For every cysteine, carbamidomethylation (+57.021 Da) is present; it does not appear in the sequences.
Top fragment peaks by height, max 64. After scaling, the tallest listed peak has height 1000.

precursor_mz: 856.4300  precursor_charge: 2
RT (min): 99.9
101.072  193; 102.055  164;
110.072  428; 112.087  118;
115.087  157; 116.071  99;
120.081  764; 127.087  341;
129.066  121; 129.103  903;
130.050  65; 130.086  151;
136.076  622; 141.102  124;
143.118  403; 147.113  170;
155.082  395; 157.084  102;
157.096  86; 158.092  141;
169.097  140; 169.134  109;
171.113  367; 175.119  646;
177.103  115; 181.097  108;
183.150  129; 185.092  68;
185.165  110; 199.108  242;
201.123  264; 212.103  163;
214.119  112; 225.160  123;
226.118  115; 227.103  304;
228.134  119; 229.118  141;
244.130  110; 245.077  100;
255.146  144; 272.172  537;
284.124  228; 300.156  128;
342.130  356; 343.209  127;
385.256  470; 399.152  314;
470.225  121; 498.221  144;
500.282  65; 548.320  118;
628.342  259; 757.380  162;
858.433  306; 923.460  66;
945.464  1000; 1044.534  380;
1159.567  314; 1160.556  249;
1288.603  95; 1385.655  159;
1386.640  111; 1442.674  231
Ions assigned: y1 +R 175.119 | y2 +P 272.172 | y3 +L 385.256 | y4 +D 500.282 | y5 +Q 628.342 | y6 +E 757.380 | y7 +T 858.433 | y8 +S 945.464 | y9 +V 1044.534 | y10 +D 1159.567 | y11 +E 1288.603 | y12 +P 1385.655 | y13 +G 1442.674 | b2 +GL 171.113 | y1-NH3 158.092 | y2-NH3 255.146 | a2 143.118 | GPE internal 284.124 | PED internal 342.130 | GPED internal 399.152 | imm Q 101.072 | imm E 102.055 | imm R-NH3 112.087
Ranked matches: {"GLVGPEDVSTEQDLPR": "almost certain"}
Intensity explained: 46%
From protein: Zinc finger MYM-type protein 3 (ZMYM3, Q14202)
Location: 1018-1033
Order taken from the database: G1-L2

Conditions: Species of origin: Homo sapiens. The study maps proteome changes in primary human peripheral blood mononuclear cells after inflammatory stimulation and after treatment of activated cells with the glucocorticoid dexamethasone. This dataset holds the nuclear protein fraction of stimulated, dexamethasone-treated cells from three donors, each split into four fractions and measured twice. Fragmentation technique: HCD.